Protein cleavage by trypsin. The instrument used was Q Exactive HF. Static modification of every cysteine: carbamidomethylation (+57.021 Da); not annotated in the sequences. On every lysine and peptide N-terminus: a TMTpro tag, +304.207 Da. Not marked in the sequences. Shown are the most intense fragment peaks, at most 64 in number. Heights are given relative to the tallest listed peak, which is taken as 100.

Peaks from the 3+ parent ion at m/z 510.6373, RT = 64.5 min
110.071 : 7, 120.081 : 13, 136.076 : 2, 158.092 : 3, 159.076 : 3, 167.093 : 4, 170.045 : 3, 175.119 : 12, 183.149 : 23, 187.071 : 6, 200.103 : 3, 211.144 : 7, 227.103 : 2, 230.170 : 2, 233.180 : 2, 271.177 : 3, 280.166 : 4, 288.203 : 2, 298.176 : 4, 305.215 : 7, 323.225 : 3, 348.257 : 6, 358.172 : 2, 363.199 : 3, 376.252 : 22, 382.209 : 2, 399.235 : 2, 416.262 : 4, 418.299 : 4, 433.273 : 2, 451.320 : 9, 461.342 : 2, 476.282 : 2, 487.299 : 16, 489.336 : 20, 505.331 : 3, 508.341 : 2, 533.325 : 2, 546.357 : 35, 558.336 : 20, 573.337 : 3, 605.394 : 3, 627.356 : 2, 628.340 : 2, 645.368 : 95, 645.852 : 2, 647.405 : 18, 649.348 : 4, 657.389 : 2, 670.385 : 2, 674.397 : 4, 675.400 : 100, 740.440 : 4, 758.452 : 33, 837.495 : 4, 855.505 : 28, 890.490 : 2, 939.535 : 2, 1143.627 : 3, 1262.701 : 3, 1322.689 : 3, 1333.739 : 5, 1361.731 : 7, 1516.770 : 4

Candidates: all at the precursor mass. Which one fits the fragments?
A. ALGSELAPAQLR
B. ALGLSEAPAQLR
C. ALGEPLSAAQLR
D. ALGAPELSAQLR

C: ALGEPLSAAQLR. Matched b and y ion counts: 7 for A, 7 for B, 12 for C and 7 for D.

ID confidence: 0.99
Interpreted peaks: 158.092 (y1-NH3), 159.076 (int SA), 175.119 (y1), 183.149 (int PL-CO), 187.071 (int GE), 200.103 (int AQ), 211.144 (int PL), 227.103 (int EP), 271.177 (y2-NH3), 280.166 (int PLS-H2O), 288.203 (y2), 298.176 (int PLS), 305.215 (intact tag), 348.257 (a1), 358.172 (int SAAQ), 376.252 (b1), 399.235 (y3-NH3), 416.262 (y3), 461.342 (a2), 487.299 (y4), 489.336 (b2), 546.357 (b3), 558.336 (y5), 627.356 (y6-H2O), 628.340 (y6-NH3), 645.368 (y6), 647.405 (a4), 657.389 (b4-H2O), 675.400 (b4), 740.440 (y7-H2O), 758.452 (y7), 837.495 (y8-H2O), 855.505 (y8)